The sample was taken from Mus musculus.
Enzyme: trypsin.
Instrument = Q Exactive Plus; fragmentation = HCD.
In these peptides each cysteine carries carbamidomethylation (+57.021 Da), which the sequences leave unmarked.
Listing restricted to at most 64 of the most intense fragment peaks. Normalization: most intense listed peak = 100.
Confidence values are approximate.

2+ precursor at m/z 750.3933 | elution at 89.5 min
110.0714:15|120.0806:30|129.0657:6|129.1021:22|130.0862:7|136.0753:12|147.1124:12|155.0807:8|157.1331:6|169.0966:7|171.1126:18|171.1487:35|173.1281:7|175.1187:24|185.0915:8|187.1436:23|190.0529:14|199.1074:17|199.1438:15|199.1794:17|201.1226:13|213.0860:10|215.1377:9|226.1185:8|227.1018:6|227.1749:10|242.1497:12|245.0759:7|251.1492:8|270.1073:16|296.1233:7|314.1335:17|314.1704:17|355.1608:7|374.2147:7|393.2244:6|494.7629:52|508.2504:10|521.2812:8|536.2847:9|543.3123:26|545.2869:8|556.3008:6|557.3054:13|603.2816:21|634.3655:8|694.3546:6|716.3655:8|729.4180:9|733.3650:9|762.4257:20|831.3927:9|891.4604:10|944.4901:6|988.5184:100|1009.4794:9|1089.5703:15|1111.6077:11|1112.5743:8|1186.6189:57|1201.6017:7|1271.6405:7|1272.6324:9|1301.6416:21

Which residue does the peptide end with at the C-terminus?
R, arginine.

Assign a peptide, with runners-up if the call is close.
VVDPTPEQLQAFR
Estimated probability: 0.99

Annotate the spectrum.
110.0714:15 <?>|120.0806:30 <Imm-F>|129.0657:6 <?>|129.1021:22 <?>|130.0862:7 <?>|136.0753:12 <?>|147.1124:12 <?>|155.0807:8 <?>|157.1331:6 <?>|169.0966:7 <?>|171.1126:18 <internal PT-CO>|171.1487:35 <a2>|173.1281:7 <?>|175.1187:24 <y1>|185.0915:8 <internal DP-CO>|187.1436:23 <?>|190.0529:14 <?>|199.1074:17 <internal PT>|199.1438:15 <b2>|199.1794:17 <?>|201.1226:13 <?>|213.0860:10 <internal DP>|215.1377:9 <?>|226.1185:8 <?>|227.1018:6 <internal PE>|227.1749:10 <?>|242.1497:12 <internal QL>|245.0759:7 <?>|251.1492:8 <?>|270.1073:16 <?>|296.1233:7 <internal DPT-H2O>|314.1335:17 <internal DPT>|314.1704:17 <b3>|355.1608:7 <internal PEQ>|374.2147:7 <?>|393.2244:6 <y3>|494.7629:52 <y8^2>|508.2504:10 <?>|521.2812:8 <y4>|536.2847:9 <y9-H2O^2>|543.3123:26 <?>|545.2869:8 <y9^2>|556.3008:6 <?>|557.3054:13 <?>|603.2816:21 <?>|634.3655:8 <y5>|694.3546:6 <?>|716.3655:8 <?>|729.4180:9 <?>|733.3650:9 <?>|762.4257:20 <y6>|831.3927:9 <?>|891.4604:10 <y7>|944.4901:6 <?>|988.5184:100 <y8>|1009.4794:9 <?>|1089.5703:15 <y9>|1111.6077:11 <?>|1112.5743:8 <?>|1186.6189:57 <y10>|1201.6017:7 <?>|1271.6405:7 <?>|1272.6324:9 <?>|1301.6416:21 <y11>

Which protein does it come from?
RAF proto-oncogene serine/threonine-protein kinase (Raf1, Q99N57), residues 379 to 391.

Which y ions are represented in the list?
y1, y3, y4, y5, y6, y7, y8, y9, y10 and y11.

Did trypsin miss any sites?
No site was missed.

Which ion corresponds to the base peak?
It is y8 at m/z 988.5184: the last 8 residues (PEQLQAFR), charge 1+.